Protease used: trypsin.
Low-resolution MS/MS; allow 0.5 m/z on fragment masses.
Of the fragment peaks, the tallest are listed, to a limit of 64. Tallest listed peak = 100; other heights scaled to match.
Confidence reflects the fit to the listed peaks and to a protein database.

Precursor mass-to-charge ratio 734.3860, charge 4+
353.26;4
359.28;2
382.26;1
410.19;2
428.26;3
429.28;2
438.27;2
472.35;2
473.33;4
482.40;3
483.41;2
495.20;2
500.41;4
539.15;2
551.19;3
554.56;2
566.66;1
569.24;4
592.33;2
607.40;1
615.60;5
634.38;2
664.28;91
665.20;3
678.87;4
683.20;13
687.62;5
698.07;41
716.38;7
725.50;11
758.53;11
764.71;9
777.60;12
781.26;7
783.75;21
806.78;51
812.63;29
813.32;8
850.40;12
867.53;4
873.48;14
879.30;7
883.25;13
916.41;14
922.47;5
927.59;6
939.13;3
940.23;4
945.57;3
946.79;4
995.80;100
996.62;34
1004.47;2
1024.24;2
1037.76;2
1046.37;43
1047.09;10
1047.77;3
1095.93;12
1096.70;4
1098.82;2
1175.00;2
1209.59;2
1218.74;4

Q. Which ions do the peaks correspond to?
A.
- y17++, 995.80
- y17+++, 664.28
- y18++, 1046.37
- y18+++, 698.07
- y22+++, 812.63
- y21+++, 783.75
- y25-H2O+++, 916.41
- y15++, 883.25
- y19++, 1095.93
- y23+++, 850.40
- y21-H2O+++, 777.60
- y20-H2O+++, 758.53
- y20+++, 764.71
- y13++, 781.26
- y24+++, 879.30
- b10-H2O, 927.59
- b14-H2O++, 678.87
- b5, 500.41
- b6-H2O, 569.24
- b5-H2O, 482.40
- b10, 945.57

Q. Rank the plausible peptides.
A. VAESLSGTVTPQGFFAIIEKPHYDISK (firm)

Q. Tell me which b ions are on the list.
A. b5 and b10.